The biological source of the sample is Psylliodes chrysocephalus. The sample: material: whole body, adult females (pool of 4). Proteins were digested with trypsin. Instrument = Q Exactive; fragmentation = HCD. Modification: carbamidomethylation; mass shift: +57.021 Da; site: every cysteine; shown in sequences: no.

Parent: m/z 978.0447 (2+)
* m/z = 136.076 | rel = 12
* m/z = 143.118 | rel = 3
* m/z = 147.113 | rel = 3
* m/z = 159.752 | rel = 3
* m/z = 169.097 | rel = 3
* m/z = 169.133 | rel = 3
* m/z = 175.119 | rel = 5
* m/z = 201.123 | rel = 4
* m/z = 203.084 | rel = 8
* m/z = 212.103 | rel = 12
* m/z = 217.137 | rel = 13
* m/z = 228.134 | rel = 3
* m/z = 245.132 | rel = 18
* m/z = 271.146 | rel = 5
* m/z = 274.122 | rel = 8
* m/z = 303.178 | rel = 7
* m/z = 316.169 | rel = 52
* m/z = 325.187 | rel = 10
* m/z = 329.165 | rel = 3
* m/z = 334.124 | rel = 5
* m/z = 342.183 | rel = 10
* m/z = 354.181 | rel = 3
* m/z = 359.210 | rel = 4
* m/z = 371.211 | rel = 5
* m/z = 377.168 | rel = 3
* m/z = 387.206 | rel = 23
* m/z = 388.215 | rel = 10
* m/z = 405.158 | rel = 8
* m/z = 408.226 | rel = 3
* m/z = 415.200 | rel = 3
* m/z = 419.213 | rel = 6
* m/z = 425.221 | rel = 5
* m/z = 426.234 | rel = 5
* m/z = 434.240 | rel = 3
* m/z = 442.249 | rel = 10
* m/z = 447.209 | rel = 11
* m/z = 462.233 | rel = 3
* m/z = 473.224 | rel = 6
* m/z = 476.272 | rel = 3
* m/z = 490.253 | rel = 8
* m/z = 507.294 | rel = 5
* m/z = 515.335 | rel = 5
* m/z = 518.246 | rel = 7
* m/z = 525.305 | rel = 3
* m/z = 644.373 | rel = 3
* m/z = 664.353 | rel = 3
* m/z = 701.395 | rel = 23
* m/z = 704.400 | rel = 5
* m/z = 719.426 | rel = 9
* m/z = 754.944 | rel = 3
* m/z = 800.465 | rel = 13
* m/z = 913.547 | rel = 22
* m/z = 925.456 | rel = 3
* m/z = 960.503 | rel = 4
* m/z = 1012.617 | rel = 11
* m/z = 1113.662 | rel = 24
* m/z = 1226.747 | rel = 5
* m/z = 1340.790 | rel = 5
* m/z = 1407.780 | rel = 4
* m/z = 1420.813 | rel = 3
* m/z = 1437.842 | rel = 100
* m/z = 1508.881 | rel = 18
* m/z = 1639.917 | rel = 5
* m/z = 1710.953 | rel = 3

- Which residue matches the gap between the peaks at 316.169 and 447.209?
  They sit 131.040 apart, and that matches methionine (M) (residue mass 131.040).

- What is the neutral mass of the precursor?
  Subtract 1.00728 from the m/z and multiply the result by 2: 1954.075 Da.

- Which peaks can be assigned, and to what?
  175.119 is y1 | 303.178 is y3 | 515.335 is y5 | 644.373 is y6 | 701.395 is y7 | 800.465 is y8 | 913.547 is y9 | 1012.617 is y10 | 1113.662 is y11 | 1226.747 is y12 | 1340.790 is y13 | 1437.842 is y14 | 719.426 is y14++ | 1508.881 is y15 | 754.944 is y15++ | 1639.917 is y16 | 1710.953 is y17 | 245.132 is b2 | 316.169 is b3 | 447.209 is b4 | 518.246 is b5 | 1420.813 is y14-NH3 | 925.456 is b9-H2O | 217.137 is a2 | 419.213 is a4 | 490.253 is a5 | 169.097 is internal-AP | 201.123 is internal-TV | 203.084 is internal-AM | 212.103 is internal-PN | 228.134 is internal-NL | 274.122 is internal-AMA | 325.187 is internal-PNL | 387.206 is internal-LAMA | 426.234 is internal-PNLT | 525.305 is internal-PNLTV

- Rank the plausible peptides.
  MLAMAPNLTVLVGELVGAR 0.99

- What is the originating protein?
  Nucleolar protein 58 (PSYICH_LOCUS3158, A0A9P0CII8), residues 280 to 298.

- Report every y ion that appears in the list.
  y1, y3, y5, y6, y7, y8, y9, y10, y11, y12, y13, y14, y15, y16 and y17.

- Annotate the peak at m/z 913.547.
  That's y9 at m/z 913.547, in other words the last 9 residues (LVGELVGAR), charge 1+.